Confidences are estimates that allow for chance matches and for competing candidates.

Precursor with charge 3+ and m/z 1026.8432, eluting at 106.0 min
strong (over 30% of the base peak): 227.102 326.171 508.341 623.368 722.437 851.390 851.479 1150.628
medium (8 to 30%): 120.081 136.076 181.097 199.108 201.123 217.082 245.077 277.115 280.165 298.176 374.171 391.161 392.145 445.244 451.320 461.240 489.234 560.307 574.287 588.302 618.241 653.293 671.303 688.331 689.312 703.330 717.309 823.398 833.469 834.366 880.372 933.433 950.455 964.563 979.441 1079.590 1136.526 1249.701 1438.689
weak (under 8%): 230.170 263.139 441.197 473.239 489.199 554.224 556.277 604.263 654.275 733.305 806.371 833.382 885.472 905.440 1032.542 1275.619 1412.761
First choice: DEFPEVYVPTVFENYVADIEVDGK[TMTpro] [99%]
Molecular formula: C136[13C]7H209N27[15N]2O46
Theoretical neutral mass: 3077.5082 Da
Precursor error: -0.1 ppm
Intensity explained: 80%
Bonds covered: 17 of 23
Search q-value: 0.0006
Precursor neutral mass: 3077.508 Da
Residues whose order the peaks leave open: D1-E2, P9-N14
Ions assigned:
F immonium 120.081
Y immonium 136.076
int PT-H2O 181.097
int PT 199.108
int TV 201.123
a2 217.082
int PE 227.102
b2 245.077
int VY 263.139
int VPT-H2O 280.165
int VPT 298.176
int PEV 326.171
int EFP 374.171
int FEN 391.161
b3 392.145
int PTVF 445.244
y1 451.320
int YVPT 461.240
int FPEV 473.239
b4 489.199
int PEVY 489.234
y2 508.341
int FENY 554.224
int PTVFE 574.287
int PEVYV 588.302
b5 618.241
y3 623.368
int PTVFEN 688.331
a6 689.312
b6 717.309
y4 722.437
y5-H2O 833.469
y5 851.479
b7 880.372
y6 964.563
b8 979.441
y7 1079.590
y8 1150.628
y9 1249.701
y10 1412.761

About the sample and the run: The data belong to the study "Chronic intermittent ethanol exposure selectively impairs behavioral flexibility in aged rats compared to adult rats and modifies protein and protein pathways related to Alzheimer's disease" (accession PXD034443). Sample from Rattus norvegicus. Peptides were generated by digestion with trypsin. Acquisition was done on Q Exactive HF.